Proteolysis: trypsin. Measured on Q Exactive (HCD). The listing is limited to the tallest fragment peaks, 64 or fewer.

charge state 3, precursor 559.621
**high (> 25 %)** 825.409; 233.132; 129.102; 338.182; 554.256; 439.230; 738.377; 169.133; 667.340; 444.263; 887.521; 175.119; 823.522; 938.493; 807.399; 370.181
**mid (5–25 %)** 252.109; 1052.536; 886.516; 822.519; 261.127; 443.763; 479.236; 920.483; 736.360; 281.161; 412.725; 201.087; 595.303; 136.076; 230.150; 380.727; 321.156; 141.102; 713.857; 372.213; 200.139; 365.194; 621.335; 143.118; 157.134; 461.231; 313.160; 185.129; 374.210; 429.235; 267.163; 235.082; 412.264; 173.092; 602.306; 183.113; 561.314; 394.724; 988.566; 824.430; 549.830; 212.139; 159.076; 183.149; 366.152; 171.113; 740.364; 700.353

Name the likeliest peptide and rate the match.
{"M[Oxidation]IINHNISALN[Deamidated]TYR": "99%"}

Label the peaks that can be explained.
imm. Y = 136.076; int AL-CO = 157.134; int SA = 159.076; y1 = 175.119; int AL = 185.129; a2 = 233.132; int NH = 252.109; b2 = 261.127; b5 2+ = 313.160; y2-NH3 = 321.156; y2 = 338.182; int INH = 365.194; int NHN = 366.152; b6 2+ = 370.181; b3 = 374.210; y3 = 439.230; b8-H2O 2+ = 461.231; int INHN = 479.236; y4 = 554.256; b5-CH4SO = 561.314; y10 2+ = 595.303; y5 = 667.340; y12-NH3 2+ = 700.353; y6 = 738.377; y7-H2O = 807.399; y7 = 825.409; y8-H2O = 920.483; y8 = 938.493; y9 = 1052.536

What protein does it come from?
Flagellin (fla, L7VMT1, Thermoclostridium stercorarium), residues 1 to 14.